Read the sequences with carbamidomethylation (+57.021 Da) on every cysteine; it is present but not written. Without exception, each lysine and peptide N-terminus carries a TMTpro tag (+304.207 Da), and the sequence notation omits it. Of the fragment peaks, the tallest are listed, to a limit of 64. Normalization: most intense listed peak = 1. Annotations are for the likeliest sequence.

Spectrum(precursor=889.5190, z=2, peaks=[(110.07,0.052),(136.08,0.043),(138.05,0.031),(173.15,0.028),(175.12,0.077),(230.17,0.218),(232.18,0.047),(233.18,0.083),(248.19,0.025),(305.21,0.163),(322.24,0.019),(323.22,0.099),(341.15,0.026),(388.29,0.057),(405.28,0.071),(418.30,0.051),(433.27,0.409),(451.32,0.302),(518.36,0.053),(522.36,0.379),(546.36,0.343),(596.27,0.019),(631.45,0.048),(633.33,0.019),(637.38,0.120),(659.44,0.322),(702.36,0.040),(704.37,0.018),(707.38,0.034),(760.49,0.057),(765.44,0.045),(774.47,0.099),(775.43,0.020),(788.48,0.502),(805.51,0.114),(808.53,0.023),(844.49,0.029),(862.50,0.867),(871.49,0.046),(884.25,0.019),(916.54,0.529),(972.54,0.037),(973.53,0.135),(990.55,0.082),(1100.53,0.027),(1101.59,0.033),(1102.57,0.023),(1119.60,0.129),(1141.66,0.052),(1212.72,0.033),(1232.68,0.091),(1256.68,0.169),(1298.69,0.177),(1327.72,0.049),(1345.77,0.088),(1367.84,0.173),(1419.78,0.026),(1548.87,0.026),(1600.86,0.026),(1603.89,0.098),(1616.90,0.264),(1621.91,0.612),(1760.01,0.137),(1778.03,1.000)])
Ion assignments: whole tag at 305.21 | internal PQD at 341.15 | a1 at 405.28 | b1 at 433.27 | y1 at 451.32 | a2 at 518.36 | y2 at 522.36 | b2 at 546.36 | a3 at 631.45 | y3 at 637.38 | b3 at 659.44 | a4 at 760.49 | y4 at 765.44 | b4 at 788.48 | y5-H2O at 844.49 | y5 at 862.50 | b5 at 916.54 | y6-H2O at 972.54 | y6-NH3 at 973.53 | y6 at 990.55 | y7-H2O at 1101.59 | y7-NH3 at 1102.57 | y7 at 1119.60 | b7 at 1141.66 | y8 at 1232.68 | b8 at 1256.68 | b9 at 1327.72 | y9 at 1345.77 | precursor at 1778.03
Candidate: QLLEQPQDAK
Confidence: 0.99
Molecular formula: C66[13C]14H134N16[15N]4O24
Monoisotopic mass: 1777.0231 Da
Intensity explained: 68%
Cleavages seen: 9 of 9
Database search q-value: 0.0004
Protein: Dystrophin isoform X1 (LOC103059503, A0A9F2WC57)
Location: 527-536
Protein's organism: Python bivittatus
Neutral mass: 1777.023 Da
Residues whose order the peaks leave open: none

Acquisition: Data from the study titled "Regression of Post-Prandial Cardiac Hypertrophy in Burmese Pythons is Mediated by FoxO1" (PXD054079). The sample was sourced from Python bivittatus. Recorded for this sample: material: heart ventricle tissue; mixed: pooled feeding timepoints (TMT multiplex). Proteolysis was carried out with trypsin. The mass spectrometer used for acquisition was Q Exactive HF-X. Fragment m/z values are singly charged equivalents where a charge could be assigned, and as recorded otherwise.